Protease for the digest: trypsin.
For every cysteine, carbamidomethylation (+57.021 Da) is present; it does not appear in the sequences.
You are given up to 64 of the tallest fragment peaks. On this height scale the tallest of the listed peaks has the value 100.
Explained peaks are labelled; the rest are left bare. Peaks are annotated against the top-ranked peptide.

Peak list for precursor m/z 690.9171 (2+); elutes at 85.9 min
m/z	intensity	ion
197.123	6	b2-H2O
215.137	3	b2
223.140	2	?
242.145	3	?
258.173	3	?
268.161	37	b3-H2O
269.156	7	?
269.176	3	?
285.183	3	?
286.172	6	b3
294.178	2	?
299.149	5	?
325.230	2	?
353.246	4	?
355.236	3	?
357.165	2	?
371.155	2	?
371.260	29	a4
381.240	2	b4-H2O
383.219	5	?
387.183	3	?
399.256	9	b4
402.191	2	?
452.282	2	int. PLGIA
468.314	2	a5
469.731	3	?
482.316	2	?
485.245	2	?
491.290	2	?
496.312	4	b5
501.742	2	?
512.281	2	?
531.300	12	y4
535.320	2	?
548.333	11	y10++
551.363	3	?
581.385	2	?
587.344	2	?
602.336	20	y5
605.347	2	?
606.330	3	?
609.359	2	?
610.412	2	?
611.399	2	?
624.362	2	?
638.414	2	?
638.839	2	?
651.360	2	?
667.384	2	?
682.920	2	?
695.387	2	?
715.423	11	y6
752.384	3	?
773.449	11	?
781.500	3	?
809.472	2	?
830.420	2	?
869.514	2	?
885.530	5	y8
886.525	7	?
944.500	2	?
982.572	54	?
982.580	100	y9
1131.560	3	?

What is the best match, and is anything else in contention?
LTAIPLGIAGWLR [0.99]